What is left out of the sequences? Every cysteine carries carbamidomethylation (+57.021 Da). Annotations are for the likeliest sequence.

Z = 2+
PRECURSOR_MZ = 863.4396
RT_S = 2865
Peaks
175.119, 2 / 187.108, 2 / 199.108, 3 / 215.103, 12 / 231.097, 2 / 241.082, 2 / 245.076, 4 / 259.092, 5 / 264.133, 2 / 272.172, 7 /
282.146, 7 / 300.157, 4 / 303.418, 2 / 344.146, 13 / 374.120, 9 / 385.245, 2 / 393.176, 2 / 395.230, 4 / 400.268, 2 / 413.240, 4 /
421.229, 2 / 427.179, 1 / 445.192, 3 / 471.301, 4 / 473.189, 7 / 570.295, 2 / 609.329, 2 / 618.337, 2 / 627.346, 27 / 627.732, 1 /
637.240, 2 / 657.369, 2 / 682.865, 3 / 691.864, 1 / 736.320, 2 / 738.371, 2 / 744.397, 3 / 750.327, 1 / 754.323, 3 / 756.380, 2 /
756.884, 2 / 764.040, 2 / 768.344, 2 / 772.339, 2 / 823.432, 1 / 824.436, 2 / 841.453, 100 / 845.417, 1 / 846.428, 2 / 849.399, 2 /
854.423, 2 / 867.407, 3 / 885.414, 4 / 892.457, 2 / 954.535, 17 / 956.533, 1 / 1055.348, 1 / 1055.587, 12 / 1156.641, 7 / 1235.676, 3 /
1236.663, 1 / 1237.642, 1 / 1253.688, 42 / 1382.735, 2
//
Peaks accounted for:
175.119,y1
187.108,a2
199.108,int PT
215.103,b2
231.097,int EE-CO
241.082,int EE-H2O
245.076,int DE
259.092,int EE
272.172,y2
282.146,int PTT-H2O
300.157,int PTT
344.146,b3
374.120,int DEE
400.268,y3
413.240,int PTTL
421.229,y8++
445.192,a4
471.301,y4
473.189,b4
618.337,y12-H2O++
627.346,y12++
657.369,y6
682.865,y13-H2O++
691.864,y13++
744.397,y7
754.323,b7-H2O
756.380,y14++
756.884,y14++ iso1
772.339,b7
823.432,y8-H2O
824.436,y8-NH3
841.453,y8
854.423,precursor-H2O++
867.407,b8-H2O
885.414,b8
954.535,y9
1055.587,y10
1156.641,y11
1235.676,y12-H2O
1236.663,y12-NH3
1253.688,y12
1382.735,y13
Top hit: VDEEPTTLPSGEAKPR 99%
Elemental formula: C73H120N20O28 | Theoretical neutral mass: 1724.8581 Da | Precursor neutral mass: 1724.865 Da | Order taken from the database: V1-D2, G11-E12

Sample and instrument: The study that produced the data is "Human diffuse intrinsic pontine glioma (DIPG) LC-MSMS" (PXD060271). Species sampled: Homo sapiens. Sample details: material: cells; extract: anti-Flag immunoprecipitation. Protein digestion was performed with trypsin. The fragmentation method was HCD, and the measurements were made on Q Exactive HF.